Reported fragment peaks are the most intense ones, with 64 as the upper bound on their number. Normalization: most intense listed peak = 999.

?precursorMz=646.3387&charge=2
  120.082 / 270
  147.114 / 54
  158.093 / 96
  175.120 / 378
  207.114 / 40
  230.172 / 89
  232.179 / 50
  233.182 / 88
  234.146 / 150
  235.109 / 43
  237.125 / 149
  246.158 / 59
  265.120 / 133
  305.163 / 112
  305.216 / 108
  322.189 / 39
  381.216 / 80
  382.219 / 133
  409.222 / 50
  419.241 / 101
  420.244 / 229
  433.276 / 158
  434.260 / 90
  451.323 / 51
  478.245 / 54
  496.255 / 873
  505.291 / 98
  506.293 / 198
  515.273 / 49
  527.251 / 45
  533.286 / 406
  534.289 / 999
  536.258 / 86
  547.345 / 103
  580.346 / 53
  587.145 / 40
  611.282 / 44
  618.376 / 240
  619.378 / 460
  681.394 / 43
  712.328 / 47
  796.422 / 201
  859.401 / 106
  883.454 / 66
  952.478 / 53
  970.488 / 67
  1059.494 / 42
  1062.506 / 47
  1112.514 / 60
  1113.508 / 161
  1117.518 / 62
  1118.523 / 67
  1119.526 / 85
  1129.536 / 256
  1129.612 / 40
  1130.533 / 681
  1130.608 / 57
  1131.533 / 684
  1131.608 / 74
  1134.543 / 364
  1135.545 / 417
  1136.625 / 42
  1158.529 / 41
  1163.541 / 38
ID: [+304.2071]-QFTDSSFR
Confidence: secure, 99%
Other candidates: nothing close
PTMs: a TMTpro tag on the N-terminus | Chemical formula: C51[13C]7H87N13[15N]2O18 | Share of listed intensity explained: 27% | Bonds covered: 7 of 7 | Taxon: Mus musculus
Fragment matches: 120.082 = imm(F); 158.093 = y1-NH3; 175.120 = y1; 305.163 = y2-NH3; 305.216 = intact tag; 322.189 = y2; 409.222 = y3; 433.276 = b1; 478.245 = y4-H2O; 496.255 = y4; 580.346 = b2; 611.282 = y5; 681.394 = b3; 712.328 = y6; 796.422 = b4; 859.401 = y7; 883.454 = b5; 952.478 = b6-H2O; 970.488 = b6

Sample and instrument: The sample material stems from Mus musculus. Sample conditions: run type: fraction series; material: cerebellum; fraction: 64. enzyme=trypsin. For these measurements the instrument was Orbitrap Exploris 480 and fragmentation was done by HCD.